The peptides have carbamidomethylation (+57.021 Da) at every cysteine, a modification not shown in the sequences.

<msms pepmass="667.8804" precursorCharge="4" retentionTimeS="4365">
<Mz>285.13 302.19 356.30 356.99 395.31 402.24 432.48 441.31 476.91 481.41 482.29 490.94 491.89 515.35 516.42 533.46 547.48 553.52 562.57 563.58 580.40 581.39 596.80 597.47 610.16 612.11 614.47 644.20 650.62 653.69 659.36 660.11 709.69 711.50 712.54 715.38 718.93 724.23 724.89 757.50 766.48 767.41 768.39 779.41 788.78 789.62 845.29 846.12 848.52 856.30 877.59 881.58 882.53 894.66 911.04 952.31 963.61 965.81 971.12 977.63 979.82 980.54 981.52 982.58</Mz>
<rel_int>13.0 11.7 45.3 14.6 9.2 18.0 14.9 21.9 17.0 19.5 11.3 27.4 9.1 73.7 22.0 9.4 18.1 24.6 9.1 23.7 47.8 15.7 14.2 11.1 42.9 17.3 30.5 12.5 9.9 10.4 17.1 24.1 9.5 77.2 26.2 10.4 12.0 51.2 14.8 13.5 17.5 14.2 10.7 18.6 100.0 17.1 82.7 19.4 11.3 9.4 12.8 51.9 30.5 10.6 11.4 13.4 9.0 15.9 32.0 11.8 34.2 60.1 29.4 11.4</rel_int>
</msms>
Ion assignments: 402.24 = y3 | 515.35 = y4 | 614.47 = y5 | 711.50 = y6 | 356.30 = y6(2+) | 848.52 = y7 | 977.63 = y8 | 553.52 = y9(2+) | 610.16 = y10(2+) | 659.36 = y11(2+) | 724.23 = y12(2+) | 788.78 = y13(2+) | 845.29 = y14(2+) | 894.66 = y15(2+) | 952.31 = y16(2+) | 285.13 = b2 | 481.41 = b4 | 580.40 = b5 | 766.48 = b6 | 881.58 = b7 | 441.31 = b7(2+) | 980.54 = b8 | 490.94 = b8(2+) | 547.48 = b9(2+) | 612.11 = b10(2+) | 911.04 = b15(2+) | 979.82 = b16(2+) | 516.42 = y4 isotope | 581.39 = b5 isotope | 712.54 = y6 isotope | 882.53 = b7 isotope | 981.52 = b8 isotope
Rank 1: QRPVVWDVLEEVIKEHPVLLNR
Match confidence: confident
Molecular formula: C122H198N34O33
Calculated mass: 2667.4861 Da
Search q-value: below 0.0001
From protein: DNA-directed RNA polymerase subunit beta' (rpoC, A0A9X5LVD1)
Organism: Cutibacterium granulosum

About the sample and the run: Species sampled: Cutibacterium granulosum DSM 20700. The digestion used trypsin. Mass spectrometer Orbitrap Fusion Lumos, fragmentation CID. Fragment masses are of low resolution, good to about 0.5 m/z.